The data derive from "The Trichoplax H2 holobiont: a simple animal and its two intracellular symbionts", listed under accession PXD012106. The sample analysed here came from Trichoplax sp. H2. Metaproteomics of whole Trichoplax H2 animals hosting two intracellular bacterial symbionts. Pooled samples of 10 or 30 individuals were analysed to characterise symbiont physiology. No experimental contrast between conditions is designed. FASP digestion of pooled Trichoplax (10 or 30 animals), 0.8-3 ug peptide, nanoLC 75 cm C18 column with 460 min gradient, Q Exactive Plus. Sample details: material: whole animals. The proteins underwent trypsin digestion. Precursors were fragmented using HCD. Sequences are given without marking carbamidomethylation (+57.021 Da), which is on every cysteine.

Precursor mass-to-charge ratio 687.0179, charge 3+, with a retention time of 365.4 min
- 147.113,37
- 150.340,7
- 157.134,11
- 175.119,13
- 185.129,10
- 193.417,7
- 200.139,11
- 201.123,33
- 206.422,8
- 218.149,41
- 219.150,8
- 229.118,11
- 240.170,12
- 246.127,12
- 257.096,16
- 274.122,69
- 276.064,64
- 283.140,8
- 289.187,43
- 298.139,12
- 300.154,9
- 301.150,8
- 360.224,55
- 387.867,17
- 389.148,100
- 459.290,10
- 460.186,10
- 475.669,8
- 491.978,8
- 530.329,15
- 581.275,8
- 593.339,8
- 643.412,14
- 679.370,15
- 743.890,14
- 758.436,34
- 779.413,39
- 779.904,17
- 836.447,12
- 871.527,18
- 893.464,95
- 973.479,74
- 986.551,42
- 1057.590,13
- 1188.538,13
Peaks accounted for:
y1 +K	147.113
y2 +A	218.149
y3 +A	289.187
y4 +A	360.224
y5 +V	459.290
y6 +A	530.329
y7 +L	643.412
y8 +D	758.436
y9 +I	871.527
y10 +D	986.551
y11 +A	1057.590
y12^2 +K	593.339
y14^2 +GD	679.370
y15^2 +E	743.890
y16^2 +A	779.413
y18^2 +DI	893.464
y19^2 +C	973.479
b2 +IC	274.122
b3 +D	389.148
y2-18	200.139
y2-17	201.123
a2	246.127
internal IA-28	157.134
internal IA	185.129
internal DI	229.118
internal CD	276.064
internal DIA	300.154
internal GDK	301.150
internal CDIA	460.186
y2 iso1	219.150
Sequence: ICDIAEGDKADIDLAVAAAK - 0.99
PTMs: only the fixed ones
Theoretical neutral mass: 2058.0303 Da
Precursor error: +0.8 ppm
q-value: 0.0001
Residues the ladder does not order: G7-D8